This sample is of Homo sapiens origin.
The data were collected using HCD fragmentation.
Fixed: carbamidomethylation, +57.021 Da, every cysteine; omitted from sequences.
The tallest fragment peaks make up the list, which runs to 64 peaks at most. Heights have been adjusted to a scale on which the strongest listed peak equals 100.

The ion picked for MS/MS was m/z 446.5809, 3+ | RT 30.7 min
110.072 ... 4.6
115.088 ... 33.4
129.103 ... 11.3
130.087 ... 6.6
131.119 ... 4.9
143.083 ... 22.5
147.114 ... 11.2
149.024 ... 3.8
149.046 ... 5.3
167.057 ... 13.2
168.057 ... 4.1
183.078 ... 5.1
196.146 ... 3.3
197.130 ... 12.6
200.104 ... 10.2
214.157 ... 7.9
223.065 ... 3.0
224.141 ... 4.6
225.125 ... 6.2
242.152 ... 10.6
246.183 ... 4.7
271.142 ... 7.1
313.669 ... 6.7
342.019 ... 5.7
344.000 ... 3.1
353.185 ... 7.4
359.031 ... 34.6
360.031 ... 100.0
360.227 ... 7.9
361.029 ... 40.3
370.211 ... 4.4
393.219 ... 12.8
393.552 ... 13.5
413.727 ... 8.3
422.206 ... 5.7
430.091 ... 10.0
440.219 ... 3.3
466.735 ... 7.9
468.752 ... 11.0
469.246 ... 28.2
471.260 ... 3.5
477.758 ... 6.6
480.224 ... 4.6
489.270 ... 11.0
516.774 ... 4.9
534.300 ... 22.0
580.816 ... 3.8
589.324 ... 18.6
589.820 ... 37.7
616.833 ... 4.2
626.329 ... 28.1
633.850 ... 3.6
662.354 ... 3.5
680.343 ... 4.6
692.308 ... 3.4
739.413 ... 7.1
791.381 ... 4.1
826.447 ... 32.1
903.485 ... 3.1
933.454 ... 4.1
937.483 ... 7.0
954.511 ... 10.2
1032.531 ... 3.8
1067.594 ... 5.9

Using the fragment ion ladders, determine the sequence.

The precursor's neutral mass is 1336.721 Da, given m/z 446.5809 and charge 3+.

y series, read from the C-terminus, starting from water plus a proton (19.018):
y1 147.114: +128.096 = K
y2 246.183: +99.069 = V
y3 360.227: +114.044 = N
y4 489.270: +129.043 = E
y5 626.329: +137.059 = H
y6 739.413: +113.084 = L/I
y7 826.447: +87.034 = S
y8 954.511: +128.064 = Q
y9 1067.594: +113.083 = L/I
Gap from the last y ion to MH+: 270.13 = possibly N + R (order not shown)

Here is the b series, read from the N-terminus and starting from a proton (1.007):
b2 143.083: +142.076 = tentatively A + A
b3 271.142: +128.059 = Q

The steps fix [142.076 Da]QLQSLHENVK, where a mass stands for residues that they leave open. Read L as L or I.

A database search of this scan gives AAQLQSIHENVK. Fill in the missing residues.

142.076 Da is AA, whose residues add up to 142.074.
The whole peptide comes to 1336.710 Da, against 1336.721 measured.

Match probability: 99%
Explained peaks:
| m/z | ion |
|---|---|
| 147.114 | y1 |
| 246.183 | y2 |
| 360.227 | y3 |
| 489.270 | y4 |
| 626.329 | y5 |
| 313.669 | y5++ |
| 739.413 | y6 |
| 370.211 | y6++ |
| 826.447 | y7 |
| 413.727 | y7++ |
| 954.511 | y8 |
| 477.758 | y8++ |
| 1067.594 | y9 |
| 534.300 | y9++ |
| 633.850 | y11++ |
| 143.083 | b2 |
| 271.142 | b3 |
| 129.103 | y1-H2O |
| 130.087 | y1-NH3 |
| 471.260 | y4-H2O |
| 937.483 | y8-NH3 |
| 468.752 | y8-H2O++ |
| 469.246 | y8-NH3++ |
| 589.324 | y10-H2O++ |
| 589.820 | y10-NH3++ |
| 115.088 | a2 |
| 200.104 | internal-AQ |
| 214.157 | internal-QL-CO |
| 242.152 | internal-QL |
| 480.224 | internal-HENV |
| 110.072 | Imm-H |